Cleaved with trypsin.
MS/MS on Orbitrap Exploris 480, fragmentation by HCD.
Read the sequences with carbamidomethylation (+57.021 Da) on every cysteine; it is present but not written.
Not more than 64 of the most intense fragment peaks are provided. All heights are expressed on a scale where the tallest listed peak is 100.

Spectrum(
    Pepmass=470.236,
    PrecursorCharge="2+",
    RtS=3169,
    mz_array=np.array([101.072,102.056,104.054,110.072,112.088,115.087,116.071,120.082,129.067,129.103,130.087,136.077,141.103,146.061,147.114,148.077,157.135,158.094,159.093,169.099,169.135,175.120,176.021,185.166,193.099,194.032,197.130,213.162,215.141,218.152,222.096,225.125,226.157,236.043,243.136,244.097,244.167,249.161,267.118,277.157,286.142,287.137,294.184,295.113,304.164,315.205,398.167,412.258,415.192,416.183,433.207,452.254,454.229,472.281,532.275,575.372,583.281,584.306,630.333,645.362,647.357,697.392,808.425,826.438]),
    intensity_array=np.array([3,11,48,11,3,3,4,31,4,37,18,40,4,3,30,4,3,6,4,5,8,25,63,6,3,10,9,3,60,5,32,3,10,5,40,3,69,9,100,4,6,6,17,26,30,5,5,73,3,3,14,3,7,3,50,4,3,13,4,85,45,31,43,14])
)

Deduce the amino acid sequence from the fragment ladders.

With m/z 470.236 and charge 2+, the precursor has a neutral mass of 938.457 Da.

For the y series, read from the C-terminus and start from water plus a proton (19.018):
y1 175.120: +156.102 = R
y2 304.164: +129.044 = E
y3 433.207: +129.043 = E
y4 532.275: +99.068 = V
y5 645.362: +113.087 = L/I
y6 808.425: +163.063 = Y
Last y -> MH+ (whole peptide): 131.04 = M

The match is MYIVEER (calculated mass 938.453 Da). Caveat: nothing in these steps tells L from I.

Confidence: 0.99
Peak labels:
m/z 102.056: imm(E)
m/z 104.054: imm(M)
m/z 112.088: imm(R-NH3)
m/z 136.077: imm(Y)
m/z 158.094: y(1)-NH3
m/z 175.120: y(1)
m/z 267.118: a(2)
m/z 287.137: y(2)-NH3
m/z 295.113: b(2)
m/z 304.164: y(2)
m/z 415.192: y(3)-H2O
m/z 416.183: y(3)-NH3
m/z 433.207: y(3)
m/z 532.275: y(4)
m/z 645.362: y(5)
m/z 808.425: y(6)